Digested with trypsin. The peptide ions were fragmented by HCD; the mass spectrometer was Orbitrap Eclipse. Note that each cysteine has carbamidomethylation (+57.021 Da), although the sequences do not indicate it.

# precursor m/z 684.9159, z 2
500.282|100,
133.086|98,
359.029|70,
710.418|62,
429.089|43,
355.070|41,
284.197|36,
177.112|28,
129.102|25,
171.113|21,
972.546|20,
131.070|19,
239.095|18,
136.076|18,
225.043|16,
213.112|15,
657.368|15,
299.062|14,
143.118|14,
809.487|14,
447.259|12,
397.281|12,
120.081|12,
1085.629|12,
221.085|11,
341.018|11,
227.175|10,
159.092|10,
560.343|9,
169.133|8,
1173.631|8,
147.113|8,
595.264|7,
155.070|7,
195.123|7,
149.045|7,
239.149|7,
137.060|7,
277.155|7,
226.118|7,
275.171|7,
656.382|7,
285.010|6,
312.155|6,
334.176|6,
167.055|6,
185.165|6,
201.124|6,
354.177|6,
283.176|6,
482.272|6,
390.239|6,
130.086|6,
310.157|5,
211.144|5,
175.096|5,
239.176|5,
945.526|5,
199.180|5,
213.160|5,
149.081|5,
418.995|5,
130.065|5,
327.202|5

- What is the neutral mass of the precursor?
  From (m/z − 1.00728) × 2 we get 1367.817 Da.

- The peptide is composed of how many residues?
  Peptide length = 12 residues.

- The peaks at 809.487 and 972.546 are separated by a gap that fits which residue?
  Here the gap is 163.059, a match for tyrosine (Y) with its residue mass of 163.063.

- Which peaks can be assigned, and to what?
  y1 (147.113), y2 (275.171), y4 (500.282), y6 (710.418), y7 (809.487), y8 (972.546), y9 (1085.629), b2 (171.113), b3 (284.197), b4 (397.281), b5 (560.343), y1-18 (129.102), y1-17 (130.086), y4-18 (482.272), a2 (143.118), internal PQQ (354.177), internal IIY (390.239), imm(Y) (136.076)

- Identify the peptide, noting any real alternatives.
  AVIIYVPIPQQK (confident, 99%)